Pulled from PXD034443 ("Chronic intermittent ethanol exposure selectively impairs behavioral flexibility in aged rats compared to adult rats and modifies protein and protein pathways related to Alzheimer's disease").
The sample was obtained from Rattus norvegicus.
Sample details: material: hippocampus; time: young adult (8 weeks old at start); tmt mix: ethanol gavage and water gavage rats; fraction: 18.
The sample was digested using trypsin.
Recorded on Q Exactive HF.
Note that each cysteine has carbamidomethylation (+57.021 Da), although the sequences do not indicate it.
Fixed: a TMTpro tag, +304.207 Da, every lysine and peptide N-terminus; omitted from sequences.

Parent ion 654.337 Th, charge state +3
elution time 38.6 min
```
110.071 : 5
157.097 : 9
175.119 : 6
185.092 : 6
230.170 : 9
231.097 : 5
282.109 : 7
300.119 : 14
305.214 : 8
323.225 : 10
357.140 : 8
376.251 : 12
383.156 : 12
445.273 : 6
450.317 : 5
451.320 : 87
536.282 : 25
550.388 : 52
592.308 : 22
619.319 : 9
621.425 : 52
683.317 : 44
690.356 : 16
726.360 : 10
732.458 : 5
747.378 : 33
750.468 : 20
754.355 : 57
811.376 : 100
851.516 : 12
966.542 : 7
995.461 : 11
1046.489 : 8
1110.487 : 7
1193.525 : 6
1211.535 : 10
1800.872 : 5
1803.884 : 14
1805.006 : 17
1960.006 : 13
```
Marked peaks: 451.320 y1, 550.388 y2, 621.425 y3, 750.468 y4, 851.516 y5, 966.542 y6, 376.251 b1, 536.282 b2, 683.317 b3, 754.355 b4, 811.376 b5, 995.461 b7, 1110.487 b8, 1211.535 b9, 732.458 y4-H2O, 619.319 b3-CH4SO, 690.356 b4-CH4SO, 747.378 b5-CH4SO, 1046.489 b8-CH4SO, 1193.525 b9-H2O, 726.360 a4, 157.097 int. PS-CO, 185.092 int. PS, 231.097 int. TE, 282.109 int. PSD-H2O, 300.119 int. PSD, 357.140 int. GPSD, 305.214 intact tag
Candidate sequences: {"ACM(+15.99)AGPSDTEAVK": "99%"}
Molecular formula: C69[13C]14H139N17[15N]4O28S2
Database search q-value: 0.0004
From protein: Kinectin 1 (Ktn1, A0A8I6A4W2)
Location: 1078-1090
Observed mass: 1959.989 Da